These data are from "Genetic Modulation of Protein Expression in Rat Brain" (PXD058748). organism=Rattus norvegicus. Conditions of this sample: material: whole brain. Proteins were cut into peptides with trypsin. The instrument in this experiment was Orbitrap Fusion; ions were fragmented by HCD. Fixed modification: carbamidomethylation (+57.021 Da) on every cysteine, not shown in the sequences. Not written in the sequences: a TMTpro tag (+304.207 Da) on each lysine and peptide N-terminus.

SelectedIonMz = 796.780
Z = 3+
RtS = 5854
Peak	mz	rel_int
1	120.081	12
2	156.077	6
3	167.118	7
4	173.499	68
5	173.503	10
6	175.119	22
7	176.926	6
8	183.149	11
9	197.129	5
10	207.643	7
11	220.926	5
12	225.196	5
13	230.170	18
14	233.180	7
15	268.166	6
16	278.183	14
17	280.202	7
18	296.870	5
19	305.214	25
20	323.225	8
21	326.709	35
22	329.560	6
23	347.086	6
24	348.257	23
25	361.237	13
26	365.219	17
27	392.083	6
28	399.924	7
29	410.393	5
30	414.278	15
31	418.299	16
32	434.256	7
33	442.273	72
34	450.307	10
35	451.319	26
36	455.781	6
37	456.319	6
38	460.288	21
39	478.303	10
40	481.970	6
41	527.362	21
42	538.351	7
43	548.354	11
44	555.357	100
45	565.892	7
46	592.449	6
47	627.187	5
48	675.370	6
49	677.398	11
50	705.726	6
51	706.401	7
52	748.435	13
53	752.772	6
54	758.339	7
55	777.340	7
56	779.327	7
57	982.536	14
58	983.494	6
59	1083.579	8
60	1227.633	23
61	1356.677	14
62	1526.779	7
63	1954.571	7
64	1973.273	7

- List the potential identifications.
  HLPPLGLEGSTSFAELLFR
Assignment confidence: 99%

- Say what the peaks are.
  120.08 is immonium F, 175.12 is y1, 268.17 is internal PLG, 278.18 is b2^2+, 305.21 is whole tag, 326.71 is b3^2+, 365.22 is internal PPLG, 414.28 is a1, 442.27 is b1, 460.29 is b6^2+, 478.30 is internal PPLGL, 527.36 is a2, 548.35 is y4, 555.36 is b2, 677.40 is y5, 748.44 is y6, 982.54 is y8, 1083.58 is y9, 1227.63 is y11, 1356.68 is y12, 1526.78 is y14

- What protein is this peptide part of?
  Anaphase-promoting complex subunit 1 (Anapc1, A6HQ36), residues 1899 to 1917.

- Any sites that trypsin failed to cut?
  No missed cleavages.

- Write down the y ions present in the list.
  y1, y4, y5, y6, y8, y9, y11, y12 and y14.